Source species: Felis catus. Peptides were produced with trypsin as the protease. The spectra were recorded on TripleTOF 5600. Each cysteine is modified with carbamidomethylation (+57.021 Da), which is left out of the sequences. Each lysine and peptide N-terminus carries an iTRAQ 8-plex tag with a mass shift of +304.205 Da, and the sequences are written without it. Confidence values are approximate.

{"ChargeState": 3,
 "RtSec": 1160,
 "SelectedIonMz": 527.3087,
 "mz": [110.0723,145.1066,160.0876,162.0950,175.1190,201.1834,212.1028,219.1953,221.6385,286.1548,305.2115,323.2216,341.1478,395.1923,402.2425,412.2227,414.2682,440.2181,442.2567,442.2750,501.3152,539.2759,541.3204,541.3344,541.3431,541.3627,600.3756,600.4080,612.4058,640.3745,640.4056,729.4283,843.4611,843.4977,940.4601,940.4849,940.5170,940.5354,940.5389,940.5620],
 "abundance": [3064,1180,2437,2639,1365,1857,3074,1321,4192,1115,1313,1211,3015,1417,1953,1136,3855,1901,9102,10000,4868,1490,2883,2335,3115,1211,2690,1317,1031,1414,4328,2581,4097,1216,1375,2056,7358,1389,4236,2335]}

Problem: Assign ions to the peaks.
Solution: y1 +R 175.1190, y3 +VQ 402.2425, y4 +V 501.3152, y5 +V 600.3756, y6 +E 729.4283, y7 +N 843.4611, y8 +P 940.5170, b1 +H 442.2750, b1^2 221.6385, b2 +V 541.3431, b3 +V 640.4056, y2-17 286.1548, a3 612.4058, int(PN) 212.1028, immonium H 110.0723, whole tag 305.2115

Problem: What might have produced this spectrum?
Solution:
  HVVPNEVVVQR: 0.99

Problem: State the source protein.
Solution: Gelsolin (GSN, Q3SX14, Bos taurus), residues 127 to 137; number of other genes with the same peptide: 1.

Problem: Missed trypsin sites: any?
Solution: The peptide contains none.